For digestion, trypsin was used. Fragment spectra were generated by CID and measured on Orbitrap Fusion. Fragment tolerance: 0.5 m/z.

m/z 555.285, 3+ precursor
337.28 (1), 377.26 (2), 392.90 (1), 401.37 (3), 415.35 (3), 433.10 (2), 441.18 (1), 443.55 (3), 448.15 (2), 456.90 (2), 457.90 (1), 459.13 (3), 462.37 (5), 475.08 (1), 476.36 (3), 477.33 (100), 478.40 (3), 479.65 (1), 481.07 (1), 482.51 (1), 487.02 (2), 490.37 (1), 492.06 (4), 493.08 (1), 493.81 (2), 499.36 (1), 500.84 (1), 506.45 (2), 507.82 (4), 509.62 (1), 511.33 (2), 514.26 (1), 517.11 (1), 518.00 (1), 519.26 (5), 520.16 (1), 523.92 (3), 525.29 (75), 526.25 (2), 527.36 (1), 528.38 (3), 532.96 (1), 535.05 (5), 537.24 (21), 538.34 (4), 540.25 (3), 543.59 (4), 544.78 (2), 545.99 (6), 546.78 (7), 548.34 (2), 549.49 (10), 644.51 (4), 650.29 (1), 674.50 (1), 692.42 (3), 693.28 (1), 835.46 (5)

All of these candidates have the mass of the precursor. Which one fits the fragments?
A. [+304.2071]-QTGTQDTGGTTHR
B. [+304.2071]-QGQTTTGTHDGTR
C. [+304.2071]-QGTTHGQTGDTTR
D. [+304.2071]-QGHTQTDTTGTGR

Chosen: C ([+304.2071]-QGTTHGQTGDTTR). Looking at matched b and y ions, we get 5 for A, 4 for B, 14 for C and 5 for D.

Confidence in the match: 99%
Fragment ions:
462.37: a2
507.82: b7 2+
537.24: y10 2+
644.51: b10 2+
692.42: b4
693.28: b4 isotope
835.46: y8